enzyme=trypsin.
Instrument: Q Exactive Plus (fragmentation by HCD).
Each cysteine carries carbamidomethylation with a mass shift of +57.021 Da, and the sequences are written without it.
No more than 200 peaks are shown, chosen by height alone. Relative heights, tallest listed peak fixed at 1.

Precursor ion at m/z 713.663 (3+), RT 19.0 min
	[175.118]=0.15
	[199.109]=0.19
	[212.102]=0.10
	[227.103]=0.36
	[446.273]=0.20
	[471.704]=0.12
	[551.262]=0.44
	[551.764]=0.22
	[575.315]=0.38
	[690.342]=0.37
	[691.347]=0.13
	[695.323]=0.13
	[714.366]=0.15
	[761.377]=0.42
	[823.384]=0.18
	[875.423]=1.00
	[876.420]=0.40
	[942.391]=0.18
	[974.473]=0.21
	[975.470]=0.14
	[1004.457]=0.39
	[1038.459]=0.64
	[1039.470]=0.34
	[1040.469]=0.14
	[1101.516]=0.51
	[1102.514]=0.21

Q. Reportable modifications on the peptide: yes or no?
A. Yes: oxidation on M5.

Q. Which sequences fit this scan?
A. YREVM[Oxidation]GATNPENADEGTIR
Est. probability: 0.99

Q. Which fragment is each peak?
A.
175.118  y1
199.109  int PE-CO
212.102  int NP
227.103  int PE
446.273  y4
551.262  y10²⁺
551.764  y10²⁺ isotope
575.315  y5
690.342  y6
691.347  y6 isotope
695.323  b5
761.377  y7
823.384  b7
875.423  y8
876.420  y8 isotope
974.473  b9-CH4SO
975.470  b9-CH4SO isotope
1004.457  y9
1038.459  b9
1039.470  b9 isotope
1040.469  b9 2nd isotope
1101.516  y10
1102.514  y10 isotope